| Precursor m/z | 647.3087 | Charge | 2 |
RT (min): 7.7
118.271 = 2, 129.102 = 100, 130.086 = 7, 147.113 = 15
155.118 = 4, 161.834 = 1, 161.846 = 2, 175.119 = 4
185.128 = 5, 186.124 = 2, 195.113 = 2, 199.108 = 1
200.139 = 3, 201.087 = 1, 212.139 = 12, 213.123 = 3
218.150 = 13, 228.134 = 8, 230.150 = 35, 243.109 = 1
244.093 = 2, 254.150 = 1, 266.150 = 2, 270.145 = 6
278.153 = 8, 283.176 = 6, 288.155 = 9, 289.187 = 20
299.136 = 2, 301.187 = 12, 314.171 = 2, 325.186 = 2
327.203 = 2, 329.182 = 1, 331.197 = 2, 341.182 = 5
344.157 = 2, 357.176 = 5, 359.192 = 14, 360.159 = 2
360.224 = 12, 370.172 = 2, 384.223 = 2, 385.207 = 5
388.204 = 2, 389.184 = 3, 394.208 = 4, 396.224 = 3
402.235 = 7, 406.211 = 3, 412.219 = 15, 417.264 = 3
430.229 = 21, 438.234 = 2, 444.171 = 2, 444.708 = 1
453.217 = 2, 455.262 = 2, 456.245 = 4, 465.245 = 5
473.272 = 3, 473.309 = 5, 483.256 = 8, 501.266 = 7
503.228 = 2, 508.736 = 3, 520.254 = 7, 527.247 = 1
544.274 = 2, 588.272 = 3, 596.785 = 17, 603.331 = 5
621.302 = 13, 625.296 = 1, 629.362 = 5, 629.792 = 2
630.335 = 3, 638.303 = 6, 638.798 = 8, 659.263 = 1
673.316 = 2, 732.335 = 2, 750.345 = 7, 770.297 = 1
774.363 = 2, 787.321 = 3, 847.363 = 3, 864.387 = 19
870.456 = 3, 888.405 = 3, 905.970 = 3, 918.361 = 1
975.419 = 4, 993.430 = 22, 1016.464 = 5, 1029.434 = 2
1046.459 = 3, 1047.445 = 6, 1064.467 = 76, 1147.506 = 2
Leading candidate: TKAENETNQMK [very strong]
Mods: none
Formula: C51H88N16O21S
Calculated monoisotopic mass: 1292.6031 Da
Share of listed intensity explained: 69%
Backbone bonds with an ion: 10 of 10
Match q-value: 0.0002
Fragment matches: 129.102 y1-18; 130.086 y1-17; 147.113 y1; 200.139 int KA; 201.087 int AE; 212.139 b2-18; 213.123 b2-17; 230.150 b2; 243.109 int NQ; 244.093 int EN; 278.153 y2; 283.176 b3-18; 301.187 b3; 329.182 int KAE; 344.157 int TNQ; 388.204 y3-18; 389.184 y3-17; 402.235 a4; 406.211 y3; 412.219 b4-18; 430.229 b4; 444.171 int AENE; 444.708 b8^2+; 503.228 y4-17; 508.736 b9^2+; 520.254 y4; 527.247 b5-17; 544.274 b5; 588.272 y10-17^2+; 596.785 y10^2+; 621.302 y5; 638.303 prec-18^2+; 638.798 prec-17^2+; 673.316 b6; 732.335 y6-18; 750.345 y6; 774.363 b7; 847.363 y7-17; 864.387 y7; 888.405 b8; 975.419 y8-18; 993.430 y8; 1016.464 b9; 1046.459 y9-18; 1047.445 y9-17; 1064.467 y9; 1147.506 b10

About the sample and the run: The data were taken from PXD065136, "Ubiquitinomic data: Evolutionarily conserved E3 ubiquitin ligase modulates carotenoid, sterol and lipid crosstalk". Organism: Phaffia rhodozyma. Proteins were extracted from 12 h cultures in urea buffer, alkylated with iodoacetamide, digested with trypsin and desalted on C18. K-ε-GG peptides were enriched by antibody. Analysis used nanoLC C18 on a Q Exactive HF-X in positive mode, DDA top20 with HCD. Recorded for this sample: strain: CBS 6938; genotype: wild type; material: cells; time: 12 h culture; extract: K-ε-GG ubiquitin remnant peptide enrichment. The peptides come from proteins digested with trypsin. Recorded with HCD fragmentation (instrument: Q Exactive HF-X).